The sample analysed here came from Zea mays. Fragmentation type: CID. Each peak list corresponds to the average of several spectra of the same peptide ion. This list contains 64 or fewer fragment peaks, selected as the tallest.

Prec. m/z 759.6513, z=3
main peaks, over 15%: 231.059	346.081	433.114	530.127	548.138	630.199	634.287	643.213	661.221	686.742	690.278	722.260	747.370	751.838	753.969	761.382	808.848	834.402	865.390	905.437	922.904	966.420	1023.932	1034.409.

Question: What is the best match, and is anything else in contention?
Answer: DDDSDLDEHGC[+57.0215]IASINNVC[+57.0215]K
How sure: firm
Other candidates: none close

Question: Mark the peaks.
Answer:
y5 634.287
y6 747.370
y7 834.402
y8 905.437
y14²⁺ 808.848
y15²⁺ 865.390
y16²⁺ 922.904
y17²⁺ 966.420
y18²⁺ 1023.932
b2 231.059
b3 346.081
b4 433.114
b5 548.138
b6 661.221
b11²⁺ 630.199
b12²⁺ 686.742
b13²⁺ 722.260
b5-H2O 530.127
b6-H2O 643.213
prec-NH3³⁺ 753.969